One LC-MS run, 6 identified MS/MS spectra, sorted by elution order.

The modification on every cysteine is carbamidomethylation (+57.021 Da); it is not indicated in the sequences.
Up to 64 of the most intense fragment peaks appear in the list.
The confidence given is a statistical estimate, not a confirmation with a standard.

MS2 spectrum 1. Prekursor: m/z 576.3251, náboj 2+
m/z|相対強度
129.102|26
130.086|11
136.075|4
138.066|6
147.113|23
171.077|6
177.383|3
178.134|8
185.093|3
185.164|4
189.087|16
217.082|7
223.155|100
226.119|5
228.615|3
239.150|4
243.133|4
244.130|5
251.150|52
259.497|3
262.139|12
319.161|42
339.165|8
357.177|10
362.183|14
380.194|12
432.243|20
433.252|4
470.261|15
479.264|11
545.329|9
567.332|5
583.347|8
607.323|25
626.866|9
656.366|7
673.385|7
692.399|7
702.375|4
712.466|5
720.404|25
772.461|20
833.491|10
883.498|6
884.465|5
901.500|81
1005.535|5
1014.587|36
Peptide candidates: {"HIEVQLIGDK": "99%"}
Modifications: none
Monoisotopic mass: 1150.6346 Da
Explained intensity: 84%
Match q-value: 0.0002
Source protein: Propionyl-CoA carboxylase alpha chain, mitochondrial (RvY_07229-1, A0A1D1V9W7)
Protein positions: 258-267
Order taken from the database: none
Peak labels: 147.113: y1, 262.139: y2, 319.161: y3, 432.243: y4, 545.329: y5, 673.385: y6, 772.461: y7, 901.500: y8, 1014.587: y9, 251.150: b2, 380.194: b3, 479.264: b4, 607.323: b5, 720.404: b6, 833.491: b7, 1005.535: b9, 129.102: y1-18, 130.086: y1-17, 244.130: y2-18, 656.366: y6-17, 883.498: y8-18, 884.465: y8-17, 362.183: b3-18, 223.155: a2, 243.133: int. IE, 339.165: int. EVQ-18, 357.177: int. EVQ, 470.261: int. IEVQ

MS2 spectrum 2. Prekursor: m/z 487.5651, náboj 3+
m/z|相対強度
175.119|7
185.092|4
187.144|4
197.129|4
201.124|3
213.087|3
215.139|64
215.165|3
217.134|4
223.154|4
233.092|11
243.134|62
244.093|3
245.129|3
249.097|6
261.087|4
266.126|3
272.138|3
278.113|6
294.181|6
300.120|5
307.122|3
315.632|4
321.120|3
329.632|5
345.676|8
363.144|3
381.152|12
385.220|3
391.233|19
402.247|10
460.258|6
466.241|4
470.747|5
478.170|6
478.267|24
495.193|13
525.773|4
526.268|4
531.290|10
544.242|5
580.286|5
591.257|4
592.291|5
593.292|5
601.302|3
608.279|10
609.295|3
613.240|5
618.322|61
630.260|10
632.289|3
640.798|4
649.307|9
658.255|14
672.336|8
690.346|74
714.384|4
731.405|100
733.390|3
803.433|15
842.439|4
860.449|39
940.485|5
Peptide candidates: {"YNDQHIPDSPFK": "99%"}
Modifications: none
Monoisotopic mass: 1459.6732 Da
Explained intensity: 37%
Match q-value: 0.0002
Source protein: Calponin-homology (CH) domain-containing protein (RvY_05566-1, A0A1D1UVH0)
Protein positions: 1932-1943
Order taken from the database: D3-Q4, F11-K12
Peak labels: 294.181: y2, 391.233: y3, 478.267: y4, 593.292: y5, 690.346: y6, 345.676: y6(2+), 803.433: y7, 940.485: y8, 470.747: y8(2+), 592.291: y10(2+), 649.307: y11(2+), 278.113: b2, 658.255: b5, 329.632: b5(2+), 460.258: y4-18, 672.336: y6-18, 525.773: y9-18(2+), 526.268: y9-17(2+), 640.798: y11-17(2+), 261.087: b2-17, 321.120: b5-17(2+), 630.260: a5, 300.120: int. PDS, 381.152: int. DQH, 495.193: int. NDQH, 544.242: int. PDSPF

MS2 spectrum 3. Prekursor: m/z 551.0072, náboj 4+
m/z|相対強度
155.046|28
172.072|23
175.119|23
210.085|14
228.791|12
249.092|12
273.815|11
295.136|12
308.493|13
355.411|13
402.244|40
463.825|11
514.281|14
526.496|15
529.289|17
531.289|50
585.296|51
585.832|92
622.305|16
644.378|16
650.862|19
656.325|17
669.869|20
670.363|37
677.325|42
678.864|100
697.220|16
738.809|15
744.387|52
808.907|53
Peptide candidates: {"GNM(ox)EHEMGELRQELEQVR": "98%"}
Modifications: oxidation on M3
Monoisotopic mass: 2200.0001 Da
Explained intensity: 77%
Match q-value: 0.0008
Source protein: Uncharacterized protein (RvY_04649, A0A1D1V298)
Protein positions: 416-433
Order taken from the database: G1-N2, M3-E4, G8-E9, R11-E13, Q16-V17
Peak labels: 175.119: y1, 402.244: y3, 531.289: y4, 644.378: y5, 529.289: y8(2+), 585.832: y9(2+), 678.864: y11(2+), 744.387: y12(2+), 808.907: y13(2+), 585.296: y14(3+), 677.325: y16(3+), 172.072: b2, 669.869: y11-18(2+), 670.363: y11-17(2+), 155.046: b2-17, 697.220: b6-17

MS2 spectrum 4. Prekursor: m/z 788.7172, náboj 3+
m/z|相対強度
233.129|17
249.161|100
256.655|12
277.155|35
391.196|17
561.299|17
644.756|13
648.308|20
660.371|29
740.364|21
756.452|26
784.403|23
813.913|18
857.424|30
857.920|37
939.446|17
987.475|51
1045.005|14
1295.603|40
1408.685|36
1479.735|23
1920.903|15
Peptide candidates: {"YINPYSFAIGDTTHYSPYVR": "90%"}
Modifications: none
Monoisotopic mass: 2363.1222 Da
Explained intensity: 74%
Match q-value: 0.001
Source protein: E1 ubiquitin-activating enzyme (RvY_18136-1, A0A1D1W4T1)
Protein positions: 340-359
Order taken from the database: Y1-I2, P4-Y5, G10-H14, Y15-R20
Peak labels: 784.403: y6, 1295.603: y11, 648.308: y11(2+), 1408.685: y12, 1479.735: y13, 740.364: y13(2+), 813.913: y14(2+), 857.424: y15(2+), 987.475: y17(2+), 277.155: b2, 391.196: b3, 249.161: a2, 857.920: y15(2+) 13C

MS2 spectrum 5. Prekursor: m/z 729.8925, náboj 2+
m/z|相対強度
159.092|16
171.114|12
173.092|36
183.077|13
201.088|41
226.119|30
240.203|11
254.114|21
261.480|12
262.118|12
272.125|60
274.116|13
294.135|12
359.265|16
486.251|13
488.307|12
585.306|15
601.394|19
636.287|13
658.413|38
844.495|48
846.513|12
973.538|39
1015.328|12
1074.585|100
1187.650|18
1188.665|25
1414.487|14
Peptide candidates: {"EAALTEWGIEVIK": "99%"}
Modifications: none
Monoisotopic mass: 1457.7766 Da
Explained intensity: 71%
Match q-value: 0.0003
Source protein: Acylamino-acid-releasing enzyme (RvY_07427-1, A0A1D1V751)
Protein positions: 491-503
Order taken from the database: E1-A2, V11-K13
Peak labels: 359.265: y3, 488.307: y4, 601.394: y5, 658.413: y6, 844.495: y7, 973.538: y8, 1074.585: y9, 201.088: b2, 272.125: b3, 486.251: b5, 183.077: b2-18, 254.114: b3-18, 173.092: a2, 171.114: int. GI, 159.092: immonium W

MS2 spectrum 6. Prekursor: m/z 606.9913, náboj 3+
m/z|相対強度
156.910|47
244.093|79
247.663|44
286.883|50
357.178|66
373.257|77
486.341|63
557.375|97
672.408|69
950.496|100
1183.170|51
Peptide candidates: {"DQLISQIADYDALVVR": "90%"}
Modifications: none
Monoisotopic mass: 1817.9523 Da
Explained intensity: 74%
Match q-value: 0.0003
Source protein: D-3-phosphoglycerate dehydrogenase (RvY_10361-1, A0A1D1VH02)
Protein positions: 38-53
Order taken from the database: D1-Q2, I4-A8, D9-Y10, V14-R16
Peak labels: 373.257: y3, 486.341: y4, 557.375: y5, 672.408: y6, 950.496: y8, 244.093: b2, 357.178: b3

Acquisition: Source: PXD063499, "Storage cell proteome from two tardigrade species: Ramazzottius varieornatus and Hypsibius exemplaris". The study covers Ramazzottius varieornatus and Hypsibius exemplaris. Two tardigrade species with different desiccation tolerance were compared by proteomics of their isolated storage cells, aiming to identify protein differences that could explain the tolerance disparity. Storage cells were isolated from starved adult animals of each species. Conditions of this sample: material: storage cells; treatment: starved 48 h. Enzymatic digestion was performed using trypsin. Note that the data were acquired on Orbitrap Exploris 480 with HCD fragmentation.